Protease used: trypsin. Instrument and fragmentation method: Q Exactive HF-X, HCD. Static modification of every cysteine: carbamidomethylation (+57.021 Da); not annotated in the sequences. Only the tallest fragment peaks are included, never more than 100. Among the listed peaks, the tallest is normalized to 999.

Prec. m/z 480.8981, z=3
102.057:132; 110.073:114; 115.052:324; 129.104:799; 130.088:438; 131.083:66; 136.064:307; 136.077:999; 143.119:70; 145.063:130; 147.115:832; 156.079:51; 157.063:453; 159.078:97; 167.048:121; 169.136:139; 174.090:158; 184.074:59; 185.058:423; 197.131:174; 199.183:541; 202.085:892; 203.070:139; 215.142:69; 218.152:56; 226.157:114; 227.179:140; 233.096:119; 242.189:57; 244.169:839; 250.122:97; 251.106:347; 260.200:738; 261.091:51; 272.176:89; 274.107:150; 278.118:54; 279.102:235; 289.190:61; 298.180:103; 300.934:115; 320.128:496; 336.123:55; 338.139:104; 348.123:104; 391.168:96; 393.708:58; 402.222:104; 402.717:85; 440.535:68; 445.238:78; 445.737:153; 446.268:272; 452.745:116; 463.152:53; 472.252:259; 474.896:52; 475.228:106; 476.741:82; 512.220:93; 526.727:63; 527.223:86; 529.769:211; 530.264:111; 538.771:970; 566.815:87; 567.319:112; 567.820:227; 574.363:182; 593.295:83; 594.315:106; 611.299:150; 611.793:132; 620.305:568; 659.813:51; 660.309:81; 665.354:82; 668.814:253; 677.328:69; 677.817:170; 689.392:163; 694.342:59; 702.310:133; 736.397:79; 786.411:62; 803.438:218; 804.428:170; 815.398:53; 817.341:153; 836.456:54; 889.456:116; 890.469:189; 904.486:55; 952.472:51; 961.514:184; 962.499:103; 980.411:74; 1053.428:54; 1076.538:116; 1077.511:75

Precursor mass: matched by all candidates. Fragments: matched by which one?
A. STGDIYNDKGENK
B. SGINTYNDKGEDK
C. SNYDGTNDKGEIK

(C)
Compare the matched b and y ions: 3 for A, 3 for B and 16 for C.

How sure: confident
Peak annotations:
* 102.057 = imm E
* 129.104 = y1-H2O+
* 130.088 = y1-NH3+
* 131.083 = internal GT-CO
* 136.077 = imm Y
* 147.115 = y1+
* 159.078 = internal GT
* 174.090 = a2+
* 184.074 = b2-H2O+
* 185.058 = b2-NH3+
* 202.085 = b2+
* 242.189 = y2-H2O+
* 250.122 = internal NY-CO
* 251.106 = internal YD-CO
* 260.200 = y2+
* 278.118 = internal NY
* 279.102 = internal YD
* 336.123 = internal YDG
* 348.123 = b3-NH3+
* 393.708 = y7-NH3++
* 402.222 = y7++
* 446.268 = y4+
* 452.745 = y8++
* 463.152 = b4-NH3+
* 472.252 = y9-H2O++
* 474.896 = p-H2O+++
* 526.727 = b10++
* 529.769 = y10-H2O++
* 530.264 = y10-NH3++
* 538.771 = y10++
* 574.363 = y5+
* 611.299 = y11-H2O++
* 611.793 = y11-NH3++
* 620.305 = y11++
* 668.814 = y12-NH3++
* 677.328 = y12++
* 689.392 = y6+
* 786.411 = y7-NH3+
* 803.438 = y7+
* 904.486 = y8+
* 961.514 = y9+
* 1076.538 = y10+
Further peaks fit a co-eluting peptide: SGEITSEAAANHPR, charge 3, m/z 480.57; its peaks: b2+ 145.063, y2+ 272.176, b3+ 274.107, y5+ 594.315, y6+ 665.354, y7+ 736.397, y9+ 952.472